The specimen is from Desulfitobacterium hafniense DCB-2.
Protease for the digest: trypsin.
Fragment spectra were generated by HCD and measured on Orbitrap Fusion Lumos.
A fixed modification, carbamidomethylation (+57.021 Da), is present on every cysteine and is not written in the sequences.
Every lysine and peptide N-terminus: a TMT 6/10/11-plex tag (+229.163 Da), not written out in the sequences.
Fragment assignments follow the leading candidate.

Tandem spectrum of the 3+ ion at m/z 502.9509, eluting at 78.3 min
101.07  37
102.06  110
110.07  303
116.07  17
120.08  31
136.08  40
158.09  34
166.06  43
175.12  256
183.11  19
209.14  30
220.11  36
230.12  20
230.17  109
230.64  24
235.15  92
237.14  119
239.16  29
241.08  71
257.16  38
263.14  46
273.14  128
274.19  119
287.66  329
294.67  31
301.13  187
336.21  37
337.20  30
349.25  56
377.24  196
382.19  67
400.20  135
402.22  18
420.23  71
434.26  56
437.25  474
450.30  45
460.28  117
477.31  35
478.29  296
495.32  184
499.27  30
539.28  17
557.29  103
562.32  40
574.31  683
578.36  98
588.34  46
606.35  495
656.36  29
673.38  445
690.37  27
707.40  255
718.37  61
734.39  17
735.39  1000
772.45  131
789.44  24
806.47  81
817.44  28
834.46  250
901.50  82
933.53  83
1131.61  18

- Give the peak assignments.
  175.12: y1
274.19: y2
437.25: y3
574.31: y4
287.66: y4++
673.38: y5
337.20: y5++
772.45: y6
901.50: y7
377.24: b1
478.29: b2
606.35: b3
735.39: b4
834.46: b5
933.53: b6
158.09: y1-NH3
257.16: y2-NH3
420.23: y3-NH3
557.29: y4-NH3
656.36: y5-NH3
460.28: b2-H2O
588.34: b3-H2O
718.37: b4-NH3
817.44: b5-NH3
349.25: a1
450.30: a2
578.36: a3
707.40: a4
806.47: a5
209.14: internal VH-CO
230.12: internal TQ
235.15: internal YV-CO
237.14: internal VH
263.14: internal YV
273.14: internal HY-CO
301.13: internal HY
336.21: internal VVH
400.20: internal VHY
499.27: internal VVHY
101.07: Q immonium
102.06: E immonium
110.07: H immonium
120.08: F immonium
136.08: Y immonium
230.17: intact tag

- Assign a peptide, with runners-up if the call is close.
  FTQEVVHYVR
Confidence: 99%
Runners-up: n/a

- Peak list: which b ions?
  b1, b2, b3, b4, b5 and b6.